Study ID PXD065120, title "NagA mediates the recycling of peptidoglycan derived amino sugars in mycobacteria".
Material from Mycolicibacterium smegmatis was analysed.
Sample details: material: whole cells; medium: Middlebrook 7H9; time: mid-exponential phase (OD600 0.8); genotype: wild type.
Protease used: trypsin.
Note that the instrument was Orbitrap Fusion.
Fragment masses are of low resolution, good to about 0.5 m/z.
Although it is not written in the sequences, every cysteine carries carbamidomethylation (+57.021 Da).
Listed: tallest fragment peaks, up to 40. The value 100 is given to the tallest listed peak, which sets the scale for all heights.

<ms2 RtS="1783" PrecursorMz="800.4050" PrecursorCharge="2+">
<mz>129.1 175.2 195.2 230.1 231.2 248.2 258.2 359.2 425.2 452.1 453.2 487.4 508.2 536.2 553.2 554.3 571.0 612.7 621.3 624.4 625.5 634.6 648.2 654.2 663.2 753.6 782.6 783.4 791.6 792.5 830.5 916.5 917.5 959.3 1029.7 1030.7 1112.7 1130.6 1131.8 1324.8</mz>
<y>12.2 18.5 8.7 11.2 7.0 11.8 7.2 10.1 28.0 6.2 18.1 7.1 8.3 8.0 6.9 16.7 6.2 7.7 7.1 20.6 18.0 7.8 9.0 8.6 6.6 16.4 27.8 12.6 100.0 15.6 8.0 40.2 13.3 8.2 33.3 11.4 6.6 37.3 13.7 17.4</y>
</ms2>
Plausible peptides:
1. QFGHTLYEHQALR: 0.99
Mods: none
Formula: C72H106N22O20
Calculated mass: 1598.7954 Da
Protein: Acyl-[acyl-carrier-protein] dehydrogenase MbtN (mbtN, I7FZF6)
Taxon: Mycolicibacterium smegmatis
Measured neutral mass: 1598.795 Da
Annotated peaks:
175.2  y1
248.2  a2
258.2  b2-H2O
359.2  y3
452.1  b4-H2O
453.2  b4-NH3
487.4  y4
553.2  b5-H2O
554.3  b5-NH3
621.3  b10²⁺
624.4  y5
634.6  y10²⁺
654.2  y11-H2O²⁺
663.2  y11²⁺
753.6  y6
791.6  prec-H2O²⁺
830.5  b7-NH3
916.5  y7
917.5  y7 iso1
1029.7  y8
1030.7  y8 iso1
1112.7  y9-H2O
1130.6  y9
1131.8  y9 iso1
1324.8  y11